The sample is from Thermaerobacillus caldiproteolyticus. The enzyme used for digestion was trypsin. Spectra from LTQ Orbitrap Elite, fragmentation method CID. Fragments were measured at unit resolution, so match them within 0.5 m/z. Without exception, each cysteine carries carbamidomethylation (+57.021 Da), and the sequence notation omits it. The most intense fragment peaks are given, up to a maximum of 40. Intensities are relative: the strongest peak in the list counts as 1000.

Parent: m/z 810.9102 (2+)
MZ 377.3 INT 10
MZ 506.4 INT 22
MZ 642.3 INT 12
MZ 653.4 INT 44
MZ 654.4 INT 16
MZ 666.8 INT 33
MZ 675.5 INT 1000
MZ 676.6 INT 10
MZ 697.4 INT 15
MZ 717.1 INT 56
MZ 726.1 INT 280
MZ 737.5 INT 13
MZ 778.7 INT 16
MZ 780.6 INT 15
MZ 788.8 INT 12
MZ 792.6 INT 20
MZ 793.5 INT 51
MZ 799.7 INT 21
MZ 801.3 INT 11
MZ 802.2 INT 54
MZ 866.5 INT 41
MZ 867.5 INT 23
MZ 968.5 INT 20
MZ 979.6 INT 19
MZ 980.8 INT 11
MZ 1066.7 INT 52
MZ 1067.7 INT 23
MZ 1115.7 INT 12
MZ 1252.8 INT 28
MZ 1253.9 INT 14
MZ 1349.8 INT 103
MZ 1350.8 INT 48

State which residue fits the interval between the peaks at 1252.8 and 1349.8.
They sit 97.0 apart, and that matches proline (P) (residue mass 97.1).

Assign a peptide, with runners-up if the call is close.
  GITPGESINVFETEK (99%)

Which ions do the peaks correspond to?
377.3 [y3]; 506.4 [y4]; 653.4 [y5]; 654.4 [y5 isotope]; 675.5 [y12 2+]; 717.1 [y13-H2O 2+]; 726.1 [y13 2+]; 737.5 [b8-H2O]; 802.2 [precursor-H2O 2+]; 866.5 [y7]; 867.5 [y7 isotope]; 968.5 [b10]; 1066.7 [y9]; 1067.7 [y9 isotope]; 1115.7 [b11]; 1252.8 [y11]; 1253.9 [y11 isotope]; 1349.8 [y12]; 1350.8 [y12 isotope]

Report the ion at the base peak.
m/z: 675.5 | Ion: y12 2+ | Description: the last 12 residues (PGESINVFETEK), charge 2+

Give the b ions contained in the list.
b10 and b11.

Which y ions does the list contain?
y3, y4, y5, y7, y9, y11, y12 and y13.

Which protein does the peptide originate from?
Putative amidohydrolase (HNR31_001175, A0A7W0BYB6), residues 132 to 146.